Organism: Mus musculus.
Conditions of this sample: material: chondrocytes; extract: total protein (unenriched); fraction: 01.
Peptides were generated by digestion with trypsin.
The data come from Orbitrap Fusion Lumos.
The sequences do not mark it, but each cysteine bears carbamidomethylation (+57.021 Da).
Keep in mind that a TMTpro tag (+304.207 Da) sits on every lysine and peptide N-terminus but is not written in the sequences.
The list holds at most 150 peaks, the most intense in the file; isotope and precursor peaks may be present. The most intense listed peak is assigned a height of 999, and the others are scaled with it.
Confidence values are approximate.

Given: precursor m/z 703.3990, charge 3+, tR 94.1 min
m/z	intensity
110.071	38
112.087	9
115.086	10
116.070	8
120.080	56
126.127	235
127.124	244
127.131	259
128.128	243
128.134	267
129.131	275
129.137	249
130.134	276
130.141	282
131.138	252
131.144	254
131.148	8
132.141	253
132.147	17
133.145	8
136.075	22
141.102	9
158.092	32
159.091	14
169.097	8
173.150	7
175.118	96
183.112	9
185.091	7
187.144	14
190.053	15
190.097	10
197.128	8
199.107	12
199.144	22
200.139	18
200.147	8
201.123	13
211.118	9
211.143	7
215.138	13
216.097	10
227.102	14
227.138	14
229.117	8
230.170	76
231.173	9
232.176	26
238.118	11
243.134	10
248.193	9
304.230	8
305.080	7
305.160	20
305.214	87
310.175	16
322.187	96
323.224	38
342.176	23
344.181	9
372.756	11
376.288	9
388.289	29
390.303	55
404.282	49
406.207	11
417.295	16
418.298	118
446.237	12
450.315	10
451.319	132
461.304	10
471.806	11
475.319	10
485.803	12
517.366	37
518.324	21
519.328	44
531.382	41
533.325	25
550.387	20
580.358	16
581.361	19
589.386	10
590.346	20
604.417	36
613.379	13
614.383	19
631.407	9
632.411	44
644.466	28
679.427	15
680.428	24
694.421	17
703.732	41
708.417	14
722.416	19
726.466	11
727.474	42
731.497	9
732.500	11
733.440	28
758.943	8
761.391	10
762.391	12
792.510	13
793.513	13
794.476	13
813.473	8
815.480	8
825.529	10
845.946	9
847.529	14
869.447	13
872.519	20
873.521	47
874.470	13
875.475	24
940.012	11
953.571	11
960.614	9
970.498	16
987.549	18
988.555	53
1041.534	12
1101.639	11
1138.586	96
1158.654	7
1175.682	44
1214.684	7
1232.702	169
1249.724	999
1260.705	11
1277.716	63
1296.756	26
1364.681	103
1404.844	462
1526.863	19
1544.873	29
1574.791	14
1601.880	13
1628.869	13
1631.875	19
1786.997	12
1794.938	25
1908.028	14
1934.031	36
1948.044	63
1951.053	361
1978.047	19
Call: LVARPEPATGFTLEFR (prob. 0.99)
Calculated monoisotopic mass: 2107.1751 Da | Mass error: +0.1 ppm | Matched intensity: 51% | Cleavages seen: 12 of 15 | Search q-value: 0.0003 | Protein match: Fascin (Fscn1, Q61553)
Fragment annotation: imm. R-NH3 at 112.087, imm. F at 120.080, tag reporter at 126.127, tag reporter at 127.124, tag reporter at 127.131, tag reporter at 128.128, tag reporter at 128.134, tag reporter at 129.131, tag reporter at 129.137, tag reporter at 130.134, tag reporter at 130.141, tag reporter at 131.138, tag reporter at 131.144, tag reporter at 131.148, tag reporter at 132.141, tag reporter at 132.147, tag reporter at 133.145, y1-NH3 at 158.092, y1 at 175.118, y2-NH3 at 305.160, cleaved tag at 305.214, y2 at 322.187, b4 2+ at 372.756, a1 at 390.303, b1 at 418.298, b6 2+ at 485.803, b2 at 517.366, b11 2+ at 722.416, b4-NH3 at 727.474, y15 2+ at 845.946, y7 at 869.447, b6-NH3 at 953.571, y8 at 970.498, y9 at 1041.534, y10 at 1138.586, b10 at 1296.756, y12 at 1364.681, b12-H2O at 1526.863, b12 at 1544.873, y14-NH3 at 1574.791, b14 at 1786.997
Likely co-fragmented peptide: LDVTILSPSR (2+, m/z 702.92): y4 at 446.237, b2 at 533.325, b4 at 733.440, y8 at 872.519, y9 at 987.549